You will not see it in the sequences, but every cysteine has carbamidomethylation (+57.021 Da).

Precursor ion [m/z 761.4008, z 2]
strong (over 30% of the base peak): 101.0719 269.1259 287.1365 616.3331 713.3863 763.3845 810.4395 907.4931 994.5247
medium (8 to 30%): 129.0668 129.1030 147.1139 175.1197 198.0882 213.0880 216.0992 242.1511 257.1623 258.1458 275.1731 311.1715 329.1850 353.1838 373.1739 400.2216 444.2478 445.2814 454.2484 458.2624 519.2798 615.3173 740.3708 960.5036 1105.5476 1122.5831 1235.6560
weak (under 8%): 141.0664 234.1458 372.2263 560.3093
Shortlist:
1) ASQLQSPPPPPSSTK, probability 0.99
Chemical formula: C66H108N18O23
Theoretical neutral mass: 1520.7835 Da
Matched intensity: 78%
Cleavages seen: 9 of 14
Protein: Lipid-binding protein (PIL1, A0A1D8PDD1)
Measured neutral mass: 1520.787 Da
Termini: one end was not made by the enzyme
Order taken from the database: A1-Q3, P11-T14
Peak assignments:
101.0719	imm. Q
129.1030	y1-H2O
141.0664	b2-H2O
147.1139	y1
198.0882	int SQ-H2O
216.0992	int SQ
242.1511	int QL
269.1259	b3-H2O
287.1365	b3
311.1715	int SQL-H2O
329.1850	int SQL
372.2263	a4
373.1739	int PSST
400.2216	b4
454.2484	y9^2+
519.2798	y5
615.3173	b6
616.3331	y6
713.3863	y7
810.4395	y8
907.4931	y9
994.5247	y10
1105.5476	y11-NH3
1122.5831	y11

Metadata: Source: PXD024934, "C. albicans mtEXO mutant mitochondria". Sample source (organism): Candida albicans. Protease for the digest: trypsin. Fragmentation by HCD; spectra measured on LTQ Orbitrap Elite.